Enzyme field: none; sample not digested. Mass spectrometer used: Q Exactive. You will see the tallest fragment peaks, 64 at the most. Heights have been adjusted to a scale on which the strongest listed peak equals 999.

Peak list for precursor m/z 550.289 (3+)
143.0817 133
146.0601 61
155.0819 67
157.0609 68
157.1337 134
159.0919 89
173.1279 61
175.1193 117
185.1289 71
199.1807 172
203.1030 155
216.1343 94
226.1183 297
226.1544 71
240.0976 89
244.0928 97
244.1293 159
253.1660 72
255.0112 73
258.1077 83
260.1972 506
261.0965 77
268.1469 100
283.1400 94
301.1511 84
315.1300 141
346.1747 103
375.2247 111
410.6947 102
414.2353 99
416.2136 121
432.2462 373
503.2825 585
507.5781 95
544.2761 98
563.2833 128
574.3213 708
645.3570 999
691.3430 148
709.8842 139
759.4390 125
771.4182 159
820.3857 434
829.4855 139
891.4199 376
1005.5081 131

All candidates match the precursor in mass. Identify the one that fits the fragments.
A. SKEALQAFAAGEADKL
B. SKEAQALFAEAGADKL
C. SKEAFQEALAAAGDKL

Candidate C: SKEAFQEALAAAGDKL.

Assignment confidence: near certain
Annotated peaks:
| m/z | ion |
|---|---|
| 143.0817 | AA internal |
| 157.1337 | AL-CO internal |
| 185.1289 | AL internal |
| 216.1343 | b2 |
| 240.0976 | QE-H2O internal |
| 244.0928 | AGD internal |
| 244.1293 | DK internal |
| 258.1077 | QE internal |
| 260.1972 | y2 |
| 301.1511 | GDK internal |
| 315.1300 | AAGD internal |
| 346.1747 | b6^2 |
| 375.2247 | y3 |
| 410.6947 | b7^2 |
| 414.2353 | y4-H2O |
| 416.2136 | b4 |
| 432.2462 | y4 |
| 503.2825 | y5 |
| 563.2833 | b5 |
| 574.3213 | y6 |
| 645.3570 | y7 |
| 691.3430 | b6 |
| 820.3857 | b7 |
| 829.4855 | y9 |
| 891.4199 | b8 |